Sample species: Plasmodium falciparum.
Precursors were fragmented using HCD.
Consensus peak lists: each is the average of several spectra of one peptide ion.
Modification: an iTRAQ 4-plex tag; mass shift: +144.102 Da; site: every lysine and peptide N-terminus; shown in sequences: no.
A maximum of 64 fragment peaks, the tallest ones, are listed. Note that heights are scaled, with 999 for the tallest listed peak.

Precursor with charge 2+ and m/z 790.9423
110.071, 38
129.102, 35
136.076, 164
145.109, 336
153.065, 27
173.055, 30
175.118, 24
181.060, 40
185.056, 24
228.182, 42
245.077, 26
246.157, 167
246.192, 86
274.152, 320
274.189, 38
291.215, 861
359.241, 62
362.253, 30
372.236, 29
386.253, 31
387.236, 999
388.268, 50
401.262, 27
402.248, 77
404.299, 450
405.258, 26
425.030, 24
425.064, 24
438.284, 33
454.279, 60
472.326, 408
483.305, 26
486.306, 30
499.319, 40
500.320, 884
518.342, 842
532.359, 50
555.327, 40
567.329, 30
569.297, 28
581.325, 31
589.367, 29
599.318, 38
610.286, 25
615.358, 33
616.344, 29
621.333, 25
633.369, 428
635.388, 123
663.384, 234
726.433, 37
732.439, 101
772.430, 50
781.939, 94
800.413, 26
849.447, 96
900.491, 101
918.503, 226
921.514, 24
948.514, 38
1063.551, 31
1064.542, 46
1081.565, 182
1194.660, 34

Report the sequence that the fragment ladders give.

The neutral mass calculated from the precursor m/z 790.9423 and charge 2+ is 1579.870 Da.

Starting from water plus a proton (19.018), the y series reads from the C-terminus:
y1 291.215: +272.197 = K(+144.10)
y2 404.299: +113.084 = L/I
y3 518.342: +114.043 = N
y4 633.369: +115.027 = D
y5 732.439: +99.070 = V
y? 918.503: +186.064 = maybe W, or A + D, or E + G; order not shown
y? 1081.565: +163.062 = Y
y? 1194.660: +113.095 = L/I
Last y -> MH+ (whole peptide): 386.22 = maybe E + L/I, or N + Q, after taking off the terminal +144.10; order not shown

Beginning at a proton (1.007), read the b ions from the N-terminus:
b1 274.152: +273.145 = E with the terminal +144.10
b2 387.236: +113.084 = L/I
b3 500.320: +113.084 = L/I
b4 663.384: +163.064 = Y
b? 849.447: +186.063 = maybe W, or A + D, or E + G; order not shown
b? 948.514: +99.067 = V
b? 1063.551: +115.037 = D
Delta mass, final b ion to full peptide (MH+ minus water): 499.32 = an unassigned stretch

These singly charged ions give only part of the sequence: ELLY[186.063 Da]VDNLK. Each L may be isoleucine.

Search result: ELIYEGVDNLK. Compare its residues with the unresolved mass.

The gap of 186.063 is EG, calculated 186.064.
Whole peptide: calculated 1579.870 Da, measured 1579.870.

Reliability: confident, 99%
Labelled peaks: b_2 387.236 | b_3 500.320 | y_1 291.215 | y_3 518.342 | y_2 404.299 | y_4 633.369 | a_3 472.326 | cleaved tag 145.109 | b_1 274.152 | b_4 663.384 | y_7 918.503 | y_8 1081.565 | a_1 246.157 | imm(Y) 136.076 | a_4 635.388 | y_7-H2O 900.491 | y_5 732.439 | b_6 849.447 | prec-H2O^2 781.939 | a_2 359.241 | y_6-NH3 772.430 | y_8-NH3 1064.542 | y_1-NH3 274.189 | b_7 948.514 | y_9 1194.660 | y_4-H2O 615.358 | b_8 1063.551 | y_4-NH3 616.344